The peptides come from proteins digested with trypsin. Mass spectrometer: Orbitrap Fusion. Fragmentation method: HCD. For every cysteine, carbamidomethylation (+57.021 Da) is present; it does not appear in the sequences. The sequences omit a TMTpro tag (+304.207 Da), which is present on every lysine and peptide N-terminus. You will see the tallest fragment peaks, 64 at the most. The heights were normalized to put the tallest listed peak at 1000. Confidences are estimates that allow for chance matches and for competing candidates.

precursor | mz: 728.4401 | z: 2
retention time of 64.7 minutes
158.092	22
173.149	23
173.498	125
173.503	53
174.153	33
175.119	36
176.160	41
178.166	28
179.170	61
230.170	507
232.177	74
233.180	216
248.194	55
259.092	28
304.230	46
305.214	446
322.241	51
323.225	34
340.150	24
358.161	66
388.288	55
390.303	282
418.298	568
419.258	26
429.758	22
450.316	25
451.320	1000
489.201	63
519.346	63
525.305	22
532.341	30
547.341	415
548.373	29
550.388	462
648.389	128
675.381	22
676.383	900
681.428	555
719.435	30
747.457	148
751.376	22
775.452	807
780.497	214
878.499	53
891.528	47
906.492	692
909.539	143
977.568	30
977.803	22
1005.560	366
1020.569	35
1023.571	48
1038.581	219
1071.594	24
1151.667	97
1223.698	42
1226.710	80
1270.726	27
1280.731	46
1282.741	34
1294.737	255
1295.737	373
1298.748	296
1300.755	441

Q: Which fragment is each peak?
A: y1+ (451.320) | y2+ (550.388) | y3+ (681.428) | y4+ (780.497) | y5+ (909.539) | y6+ (1038.581) | b1+ (418.298) | b2+ (547.341) | b3+ (676.383) | b4+ (775.452) | b5+ (906.492) | b6+ (1005.560) | y5-H2O+ (891.528) | y6-H2O+ (1020.569) | a1+ (390.303) | a2+ (519.346) | a3+ (648.389) | a4+ (747.457) | a5+ (878.499) | a6+ (977.568) | p-H2O++ (719.435) | int(EE) (259.092) | int(EEV-H2O) (340.150) | int(EEV) (358.161) | int(EEVM) (489.201) | intact tag (305.214)

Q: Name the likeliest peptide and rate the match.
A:
  LEEVMVK | 0.99

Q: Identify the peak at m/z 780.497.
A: At m/z 780.497 the ion is y4+, which denotes the last 4 residues (VMVK), charge 1+.

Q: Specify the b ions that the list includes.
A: b1, b2, b3, b4, b5 and b6.